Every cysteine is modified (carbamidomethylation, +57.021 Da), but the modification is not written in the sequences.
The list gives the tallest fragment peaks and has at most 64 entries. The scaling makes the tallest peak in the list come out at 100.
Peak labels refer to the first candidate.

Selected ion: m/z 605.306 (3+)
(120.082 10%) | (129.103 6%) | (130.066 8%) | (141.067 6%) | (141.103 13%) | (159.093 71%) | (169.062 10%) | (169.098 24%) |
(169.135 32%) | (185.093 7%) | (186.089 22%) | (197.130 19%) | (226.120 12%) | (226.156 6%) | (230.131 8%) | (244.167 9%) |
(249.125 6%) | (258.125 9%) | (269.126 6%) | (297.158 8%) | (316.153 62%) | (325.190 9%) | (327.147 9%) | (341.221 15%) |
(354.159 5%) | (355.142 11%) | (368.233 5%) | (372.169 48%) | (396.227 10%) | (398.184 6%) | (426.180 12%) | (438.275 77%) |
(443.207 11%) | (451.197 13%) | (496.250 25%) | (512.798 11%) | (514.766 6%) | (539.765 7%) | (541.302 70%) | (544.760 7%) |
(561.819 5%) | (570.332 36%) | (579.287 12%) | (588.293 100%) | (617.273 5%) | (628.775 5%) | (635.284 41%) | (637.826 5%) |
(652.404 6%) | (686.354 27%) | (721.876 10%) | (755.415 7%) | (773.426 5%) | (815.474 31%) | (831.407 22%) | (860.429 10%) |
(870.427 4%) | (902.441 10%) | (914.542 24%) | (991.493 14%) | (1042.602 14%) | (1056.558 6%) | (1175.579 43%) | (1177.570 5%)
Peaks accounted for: 141.103 internal-AP-CO, 159.093 Imm-W, 169.062 b2-NH3, 169.098 internal-AP, 169.135 internal-PV-CO, 185.093 internal-PS, 186.089 b2, 197.130 internal-PV, 226.156 internal-PK, 230.131 internal-WA-CO, 258.125 internal-WA, 316.153 y3, 354.159 b3-H2O, 355.142 b3-NH3, 372.169 b3, 426.180 b4-NH3, 443.207 b4, 451.197 internal-PTHD, 496.250 y9^2, 539.765 y10^2, 541.302 y5, 579.287 y11-H2O^2, 588.293 y11^2, 635.284 internal-PSPTHD, 637.826 y12^2, 686.354 y13^2, 721.876 y14^2, 991.493 y9, 1175.579 y11
Ranked matches:
1. ANWAPVPSPTHDPKPAE - 0.99
Mods: none; Chemical formula: C82H120N22O25; Matched intensity: 64%; Measured neutral mass: 1812.896 Da; Residues whose order the peaks leave open: A1-N2, P9-D12, P13-K14, P15-E17

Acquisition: Species sampled: Homo sapiens. Fragmentation by HCD.